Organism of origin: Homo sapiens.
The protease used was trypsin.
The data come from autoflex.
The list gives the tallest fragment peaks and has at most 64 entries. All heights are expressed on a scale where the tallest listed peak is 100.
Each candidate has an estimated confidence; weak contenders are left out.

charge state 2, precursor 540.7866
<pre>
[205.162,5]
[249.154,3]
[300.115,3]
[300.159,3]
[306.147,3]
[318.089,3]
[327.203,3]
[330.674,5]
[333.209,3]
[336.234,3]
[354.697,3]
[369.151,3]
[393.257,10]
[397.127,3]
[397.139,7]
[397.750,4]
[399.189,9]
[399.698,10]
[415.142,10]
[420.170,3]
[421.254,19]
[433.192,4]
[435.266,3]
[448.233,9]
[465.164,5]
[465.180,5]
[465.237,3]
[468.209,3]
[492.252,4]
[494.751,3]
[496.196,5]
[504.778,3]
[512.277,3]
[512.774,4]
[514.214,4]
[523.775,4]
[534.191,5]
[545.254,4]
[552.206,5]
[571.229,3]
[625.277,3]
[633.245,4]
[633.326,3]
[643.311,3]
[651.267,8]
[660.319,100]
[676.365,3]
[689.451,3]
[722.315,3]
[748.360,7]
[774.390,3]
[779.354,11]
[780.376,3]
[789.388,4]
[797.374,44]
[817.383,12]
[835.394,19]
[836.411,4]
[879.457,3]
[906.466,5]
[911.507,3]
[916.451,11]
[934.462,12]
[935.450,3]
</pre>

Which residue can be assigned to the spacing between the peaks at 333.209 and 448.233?
Here the gap is 115.024, a match for aspartate (D) with its residue mass of 115.027.

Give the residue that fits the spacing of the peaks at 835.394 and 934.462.
Measured gap 99.068 versus residue mass 99.068: a match to valine (V).

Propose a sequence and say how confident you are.
GLIHPDDSVK
Est. probability: 99%

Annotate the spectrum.
318.089 [internal-DDS], 333.209 [y3], 393.257 [a4], 399.189 [y7²⁺], 415.142 [internal-PDDS], 421.254 [b4], 448.233 [y4], 512.277 [y9²⁺], 514.214 [internal-PDDSV], 545.254 [y5-H2O], 633.326 [b6], 660.319 [y6], 748.360 [b7], 779.354 [y7-H2O], 797.374 [y7], 817.383 [b8-H2O], 835.394 [b8], 906.466 [a9], 916.451 [b9-H2O], 934.462 [b9]

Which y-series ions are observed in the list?
y3, y4, y6, y7 and y9.

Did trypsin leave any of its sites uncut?
Zero.